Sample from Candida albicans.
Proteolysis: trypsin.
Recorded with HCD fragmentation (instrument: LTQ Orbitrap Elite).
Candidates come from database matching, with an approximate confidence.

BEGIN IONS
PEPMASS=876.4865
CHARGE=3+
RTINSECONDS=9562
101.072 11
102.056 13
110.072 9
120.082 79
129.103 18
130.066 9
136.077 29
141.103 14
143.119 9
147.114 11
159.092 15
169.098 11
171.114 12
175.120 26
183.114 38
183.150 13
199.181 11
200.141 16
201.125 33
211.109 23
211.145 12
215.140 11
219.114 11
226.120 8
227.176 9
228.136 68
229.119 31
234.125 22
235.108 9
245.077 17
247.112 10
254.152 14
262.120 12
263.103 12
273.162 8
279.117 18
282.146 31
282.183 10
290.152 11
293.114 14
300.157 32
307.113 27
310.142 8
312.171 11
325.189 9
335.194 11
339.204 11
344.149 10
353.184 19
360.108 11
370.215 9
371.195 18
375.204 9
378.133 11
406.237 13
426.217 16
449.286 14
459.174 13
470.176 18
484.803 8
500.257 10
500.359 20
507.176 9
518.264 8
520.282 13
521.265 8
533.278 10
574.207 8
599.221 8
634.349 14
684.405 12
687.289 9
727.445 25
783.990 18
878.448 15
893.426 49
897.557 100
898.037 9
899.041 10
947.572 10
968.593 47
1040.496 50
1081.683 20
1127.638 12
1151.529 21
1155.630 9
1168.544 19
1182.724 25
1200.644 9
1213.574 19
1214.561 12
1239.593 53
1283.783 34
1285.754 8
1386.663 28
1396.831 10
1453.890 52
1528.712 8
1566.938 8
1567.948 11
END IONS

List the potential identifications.
1. INFDDEVDLIGLTTLAPGKDVILR (prob. 99%)

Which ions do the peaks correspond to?
y1 = 175.120; y4 = 500.359; y8 = 897.557; y8^2 = 449.286; y9 = 968.593; y9^2 = 484.803; y10 = 1081.683; y11 = 1182.724; y12 = 1283.783; y14 = 1453.890; y14^2 = 727.445; y15^2 = 783.990; y17^2 = 898.037; y18^2 = 947.572; y22^2 = 1200.644; b2 = 228.136; b3 = 375.204; b2-NH3 = 211.109; b11-H2O = 1213.574; b11-NH3 = 1214.561; a2 = 200.141; internal APG = 226.120; internal LAP = 282.183; internal LAPG = 339.204; internal DEV = 344.149; internal DDE = 360.108; internal FDD = 378.133; internal DDEV = 459.174; internal FDDE = 507.176; imm(E) = 102.056; imm(F) = 120.082